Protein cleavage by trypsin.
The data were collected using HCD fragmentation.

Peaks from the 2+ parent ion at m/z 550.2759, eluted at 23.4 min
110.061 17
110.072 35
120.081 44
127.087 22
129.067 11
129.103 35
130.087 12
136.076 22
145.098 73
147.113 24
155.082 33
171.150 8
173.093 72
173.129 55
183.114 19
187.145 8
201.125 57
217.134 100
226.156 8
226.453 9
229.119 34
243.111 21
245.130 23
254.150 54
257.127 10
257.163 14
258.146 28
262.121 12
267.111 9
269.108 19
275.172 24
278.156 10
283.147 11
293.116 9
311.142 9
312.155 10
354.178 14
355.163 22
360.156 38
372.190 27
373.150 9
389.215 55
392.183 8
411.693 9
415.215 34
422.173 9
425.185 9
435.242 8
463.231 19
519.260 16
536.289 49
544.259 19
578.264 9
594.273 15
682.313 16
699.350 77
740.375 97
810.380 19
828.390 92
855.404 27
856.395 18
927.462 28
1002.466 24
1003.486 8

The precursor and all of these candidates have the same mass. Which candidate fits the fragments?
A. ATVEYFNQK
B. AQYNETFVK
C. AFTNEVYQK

A. Ion types: b and y; matched: 8 for A, 1 for B and 2 for C.

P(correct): 99%
Fragment assignments:
  120.081 Imm-F
  129.103 y1-H2O
  130.087 y1-NH3
  136.076 Imm-Y
  145.098 a2
  147.113 y1
  155.082 b2-H2O
  173.093 b2
  173.129 int(TV-CO)
  183.114 int(TV-H2O)
  201.125 int(TV)
  229.119 int(VE)
  243.111 int(NQ)
  254.150 b3-H2O
  257.163 y2-H2O
  258.146 y2-NH3
  262.121 int(FN)
  275.172 y2
  283.147 int(YF-CO)
  293.116 int(EY)
  311.142 int(YF)
  372.190 y3-NH3
  389.215 y3
  392.183 int(VEY)
  425.185 int(YFN)
  519.260 y4-NH3
  536.289 y4
  699.350 y5
  810.380 y6-H2O
  828.390 y6
  927.462 y7